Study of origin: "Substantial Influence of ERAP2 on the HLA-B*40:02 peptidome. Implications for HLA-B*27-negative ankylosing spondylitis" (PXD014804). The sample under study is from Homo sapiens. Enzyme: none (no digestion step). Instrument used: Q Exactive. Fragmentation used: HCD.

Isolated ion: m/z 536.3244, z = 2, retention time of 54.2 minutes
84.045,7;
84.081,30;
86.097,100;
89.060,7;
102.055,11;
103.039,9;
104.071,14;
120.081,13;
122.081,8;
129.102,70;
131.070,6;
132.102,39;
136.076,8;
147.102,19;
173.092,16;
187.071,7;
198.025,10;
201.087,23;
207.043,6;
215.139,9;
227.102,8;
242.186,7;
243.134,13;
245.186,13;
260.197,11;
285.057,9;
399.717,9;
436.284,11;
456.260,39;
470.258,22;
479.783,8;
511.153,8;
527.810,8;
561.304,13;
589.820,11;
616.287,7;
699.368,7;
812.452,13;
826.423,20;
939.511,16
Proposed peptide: AELKQELKL, 99%
Theoretical neutral mass: 1070.6336 Da; Precursor mass error: +0.6 ppm; Organism: Homo sapiens; Observed mass: 1070.634 Da
Fragment ions:
Imm-L/I: 86.097
y1: 132.102
Imm-K-NH3: 84.081
b2: 201.087
a2: 173.092
b7: 812.452
y7++: 436.284
Imm-E: 102.055
y2: 260.197
parent-NH3++: 527.810
b6: 699.368
Imm-E-H2O: 84.045
y2-H2O: 242.186